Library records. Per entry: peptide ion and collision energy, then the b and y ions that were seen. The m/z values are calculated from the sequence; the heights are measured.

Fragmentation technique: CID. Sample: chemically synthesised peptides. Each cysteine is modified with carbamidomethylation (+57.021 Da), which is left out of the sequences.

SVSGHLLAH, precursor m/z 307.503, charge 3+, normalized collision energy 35
114.061   6 y2++
156.077   10 y1
187.108   100 b2
227.114   4 y2
227.145   4 y4++
234.614   2 b5++
274.140   2 b3
291.156   3 b6++
295.674   23 y5++
324.185   7 y6++
340.198   3 y3
347.698   1 b7++
367.701   999 y7++
383.216   2 b8++
417.235   12 y8++
453.282   4 y4
468.220   1 b5
581.304   1 b6
590.341   1 y5
647.362   1 y6

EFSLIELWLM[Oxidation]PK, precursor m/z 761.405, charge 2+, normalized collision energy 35
244.166   252 y2
277.118   38 b2
364.150   19 b3
391.201   919 y3
402.228   40 y6++
466.749   4 y7++
477.234   55 b4
504.285   385 y4
523.291   57 y8++
579.833   12 y9++
590.318   244 b5
690.364   590 y5
696.883   58 y11++
719.361   148 b6
803.448   276 y6
832.445   218 b7
932.491   874 y7
1018.524   327 b8
1045.575   247 y8
1131.609   999 b9
1158.659   34 y9
1245.691   105 y10
1278.644   586 b10
1375.697   43 b11
1392.760   13 y11

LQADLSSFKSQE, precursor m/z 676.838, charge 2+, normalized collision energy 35
242.150   245 b2
276.119   45 y2
313.187   104 b3
363.151   126 y3
363.177   126 y6++
428.214   188 b4
463.235   4 y8++
491.246   341 y4
520.748   5 y9++
539.282   102 b10++
541.298   291 b5
556.267   17 y10++
603.312   306 b11++
620.296   113 y11++
628.330   183 b6
638.314   283 y5
715.362   92 b7
725.346   519 y6
812.378   989 y7
862.430   221 b8
925.463   337 y8
990.525   255 b9
1040.490   302 y9
1077.557   204 b10
1111.527   999 y10
1205.616   90 b11
1239.585   5 y11

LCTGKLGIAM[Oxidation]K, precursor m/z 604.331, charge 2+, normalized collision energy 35
268.149   16 y5++
274.122   249 b2
294.148   91 y2
337.189   2 b6++
365.185   209 y3
375.170   101 b3
388.739   20 y7++
417.249   33 y8++
422.241   7 b8++
432.191   35 b4
467.773   203 y9++
478.269   144 y4
531.278   96 b10++
535.291   321 y5
547.788   683 y10++
560.286   112 b5
648.375   316 y6
673.370   206 b6
730.392   70 b7
776.470   94 y7
833.491   308 y8
843.476   237 b8
914.513   182 b9
934.539   999 y9
1061.548   147 b10
1094.570   16 y10

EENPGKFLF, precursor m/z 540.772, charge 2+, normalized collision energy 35
166.086   569 y1
259.092   175 b2
279.170   152 y2
306.181   1 y5++
328.156   3 b6++
354.708   794 y6++
373.135   183 b3
401.690   54 b7++
411.729   336 y7++
426.239   451 y3
458.232   251 b8++
470.188   14 b4
476.250   20 y8++
527.210   25 b5
554.334   84 y4
611.355   119 y5
655.305   160 b6
708.408   999 y6
802.373   265 b7
822.451   345 y7
915.457   692 b8
951.493   3 y8

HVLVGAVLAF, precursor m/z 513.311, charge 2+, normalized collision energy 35
166.086   44 y1
237.123   55 y2
237.135   55 b2
289.176   1 b6++
338.711   8 b7++
350.207   40 y3
350.219   40 b3
395.253   264 b8++
430.771   999 b9++
449.276   24 y4
449.287   24 b4
506.309   3 b5
520.313   2 y5
577.334   31 y6
577.346   31 b6
676.403   80 y7
676.414   80 b7
789.487   113 y8
789.498   113 b8
860.535   86 b9

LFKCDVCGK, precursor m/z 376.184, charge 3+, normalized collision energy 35
147.113   32 y1
182.586   9 y3++
195.131   5 b3++
204.134   13 y2
232.120   12 y4++
261.160   59 b2
275.146   20 b4++
289.634   29 y5++
332.660   71 b5++
364.165   255 y3
369.649   213 y6++
382.194   15 b6++
389.255   5 b3
433.697   486 y7++
462.209   17 b7++
463.233   71 y4
490.720   42 b8++
507.231   999 y8++
549.285   9 b4
578.260   16 y5
664.312   29 b5
738.291   44 y6
763.381   2 b6
866.386   1 y7

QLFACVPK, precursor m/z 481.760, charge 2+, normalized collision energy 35
147.113   49 y1
242.150   202 b2
244.166   810 y2
252.136   5 y4++
343.234   733 y3
361.189   999 y6++
389.218   85 b3
460.255   177 b4
503.265   814 y4
574.302   878 y5
620.286   13 b5
719.354   73 b6
721.370   789 y6
816.407   13 b7
834.454   12 y7

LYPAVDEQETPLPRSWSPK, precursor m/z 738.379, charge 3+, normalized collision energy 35
244.166   3 y2
259.142   2 y4++
277.155   42 b2
331.198   3 y3
374.207   5 b3
429.235   3 y7++
445.245   8 b4
517.277   2 y4
534.303   26 y9++
544.313   15 b5
584.827   30 y10++
604.309   6 y5
649.349   12 y11++
659.340   17 b6
713.378   12 y12++
760.410   3 y6
777.899   31 y13++
788.383   3 b7
805.415   1 b14++
835.413   85 y14++
857.463   5 y7
884.947   81 y15++
916.441   6 b8
941.970   3 b16++
968.992   999 y17++
985.486   8 b17++
1034.013   10 b18++
1045.484   7 b9
1067.600   1 y9
1146.531   8 b10
1168.647   1 y10
1243.584   1 b11
1356.668   1 b12
1425.749   1 y12

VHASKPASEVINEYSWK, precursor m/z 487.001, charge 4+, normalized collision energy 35
147.113   28 y1
154.589   4 b3++
167.100   3 y2++
175.104   25 b5+++
198.106   8 b4++
207.455   4 b6+++
210.616   7 y3++
231.134   11 b7+++
237.135   58 b2
260.145   29 b8+++
262.153   9 b5++
292.147   160 y4++
303.159   14 b9+++
308.172   14 b3
333.192   53 y2
336.182   10 b10+++
346.198   15 b7++
356.669   71 y5++
389.714   34 b8++
395.204   34 b4
413.690   436 y6++
420.224   839 y3
454.235   78 b9++
454.905   883 b13+++
470.232   207 y7++
503.769   999 b10++
509.260   111 b14+++
517.600   12 y13+++
523.299   25 b5
538.270   75 b15+++
546.611   63 y14+++
560.311   644 b11++
570.290   34 y15+++
583.287   540 y4
584.288   258 y9++
600.297   62 b16+++
617.333   496 b12++
620.352   23 b6
663.322   24 y11++
681.854   795 b13++
691.389   19 b7
712.330   216 y5
763.386   45 b14++
778.421   6 b8
806.902   9 b15++
819.412   10 y14++
826.373   222 y6
907.463   1 b9
923.460   3 y16++
939.457   2 y7
1006.532   6 b10
1038.526   2 y8

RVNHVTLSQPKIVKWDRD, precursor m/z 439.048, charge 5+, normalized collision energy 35
134.045   12 y1
169.764   24 b4+++
203.090   3 y3++
236.470   2 b6+++
240.454   176 y5+++
254.143   316 b4++
256.177   12 b2
273.477   15 y6+++
274.164   7 b7+++
290.146   118 y2
296.130   115 y4++
303.677   208 b5++
311.171   10 y7+++
345.861   8 b9+++
353.870   56 y8+++
354.201   56 b6++
360.177   66 y5++
370.220   188 b3
378.212   11 b10+++
386.221   120 y9+++
405.173   204 y3
409.711   94 y6++
410.743   144 b7++
420.911   143 b11+++
428.907   50 y10+++
454.259   69 b8++
457.917   111 y11+++
458.605   100 b12+++
466.253   107 y7++
495.612   319 y12+++
507.279   688 b4
518.288   97 b9++
529.295   999 y13+++
534.326   57 b14+++
562.318   307 y14+++
578.827   300 y9++
591.252   280 y4
596.353   8 b15+++
606.347   26 b5
630.862   29 b11++
642.857   11 y10++
679.041   44 y17+++
686.373   491 y11++
686.729   576 b17+++
707.395   18 b6
719.347   39 y5
736.938   47 b13++
742.915   153 y12++
793.438   42 y13++
818.416   12 y6
820.479   6 b7
931.500   10 y7
968.524   2 y16++
1035.569   10 b9
1059.595   1 y8
1156.647   5 y9

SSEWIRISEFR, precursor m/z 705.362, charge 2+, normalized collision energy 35
304.114   27 b3
322.187   726 y2
326.177   2 y5++
404.227   3 y6++
451.230   32 y3
480.251   4 b8++
490.193   71 b4
538.262   129 y4
553.809   347 y8++
603.277   29 b5
618.306   52 b10++
618.330   52 y9++
651.346   171 y5
661.846   25 y10++
759.378   78 b6
807.447   14 y6
872.462   28 b7
920.531   5 y7
959.495   60 b8
1088.537   999 b9
1106.611   2 y8
1235.605   117 b10
1235.653   117 y9

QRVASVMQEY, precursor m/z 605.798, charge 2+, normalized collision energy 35
182.081   76 y1
271.656   1 b5++
285.167   46 b2
311.124   94 y2
321.190   8 b6++
384.235   37 b3
386.710   32 b7++
439.182   135 y3
450.740   135 b8++
455.272   220 b4
515.261   999 b9++
542.305   116 b5
570.223   323 y4
641.373   539 b6
669.291   54 y5
756.323   134 y6
772.413   476 b7
827.360   30 y7
900.472   469 b8
926.429   50 y8
1029.515   91 b9
1082.530   6 y9